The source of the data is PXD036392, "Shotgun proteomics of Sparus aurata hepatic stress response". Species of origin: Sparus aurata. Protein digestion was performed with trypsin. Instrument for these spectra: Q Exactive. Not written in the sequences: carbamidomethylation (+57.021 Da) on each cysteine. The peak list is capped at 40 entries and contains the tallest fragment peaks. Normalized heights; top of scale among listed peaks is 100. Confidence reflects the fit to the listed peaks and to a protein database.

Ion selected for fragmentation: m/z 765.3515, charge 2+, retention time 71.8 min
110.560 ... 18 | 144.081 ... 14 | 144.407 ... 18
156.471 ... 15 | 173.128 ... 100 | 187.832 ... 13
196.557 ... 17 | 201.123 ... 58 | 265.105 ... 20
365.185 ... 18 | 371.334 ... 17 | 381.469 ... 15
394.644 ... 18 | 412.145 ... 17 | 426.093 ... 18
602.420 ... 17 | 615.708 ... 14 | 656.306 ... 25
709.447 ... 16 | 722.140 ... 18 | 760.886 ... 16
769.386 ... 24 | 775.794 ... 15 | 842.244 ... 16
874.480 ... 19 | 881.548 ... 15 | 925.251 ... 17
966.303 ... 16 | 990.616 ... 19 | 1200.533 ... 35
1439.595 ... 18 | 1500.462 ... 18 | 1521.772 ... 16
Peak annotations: 365.185 is y3, 656.306 is y5, 769.386 is y6, 1200.533 is y10, 201.123 is b2, 173.128 is a2
Ranked matches:
1. TVEGQDMLYQSMK | 0.90
Modifications: none
Chemical formula: C64H104N16O23S2
Mass error: -1.1 ppm
Matched intensity: 37%
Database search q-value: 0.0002
Protein match: AP complex subunit beta (AP1B1, A0A671V489)
Protein positions: 945-957
Order taken from the database: T1-V2, G4-M7, Y9-Q10, S11-K13